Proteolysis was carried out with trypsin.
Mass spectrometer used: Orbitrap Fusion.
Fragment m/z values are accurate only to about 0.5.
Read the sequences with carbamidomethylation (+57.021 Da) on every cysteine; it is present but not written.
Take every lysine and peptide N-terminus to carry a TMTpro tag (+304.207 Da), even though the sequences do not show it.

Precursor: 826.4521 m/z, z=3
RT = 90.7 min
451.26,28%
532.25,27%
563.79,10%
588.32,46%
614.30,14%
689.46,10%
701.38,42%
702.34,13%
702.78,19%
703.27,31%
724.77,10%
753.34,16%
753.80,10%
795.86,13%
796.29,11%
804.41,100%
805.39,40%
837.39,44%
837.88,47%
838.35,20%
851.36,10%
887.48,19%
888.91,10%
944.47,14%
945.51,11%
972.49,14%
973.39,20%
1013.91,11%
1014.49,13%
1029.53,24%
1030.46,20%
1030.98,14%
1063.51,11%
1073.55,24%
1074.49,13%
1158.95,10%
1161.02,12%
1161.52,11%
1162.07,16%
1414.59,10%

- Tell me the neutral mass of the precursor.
  It comes to 2476.334 Da, via (m/z − 1.00728) × 3.

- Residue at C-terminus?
  It is lysine (K).

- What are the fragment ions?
  y1 451.26; b9++ 563.79; y2 588.32; b4 689.46; y3 701.38; y3 13C 702.34; b11++ 703.27; y10++ 724.77; y11++ 753.34; b13++ 795.86; b5 804.41; b5 13C 805.39; y13++ 837.88; y5 887.48; b15++ 888.91; y6 944.47; b7 972.49; b17++ 1014.49; b8 1029.53; y17++ 1030.98; y7 1073.55; y7 13C 1074.49

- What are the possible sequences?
  ITGLDPAGPMFEGADIHK (confidence 99%)

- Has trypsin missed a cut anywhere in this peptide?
  Missed sites: 0.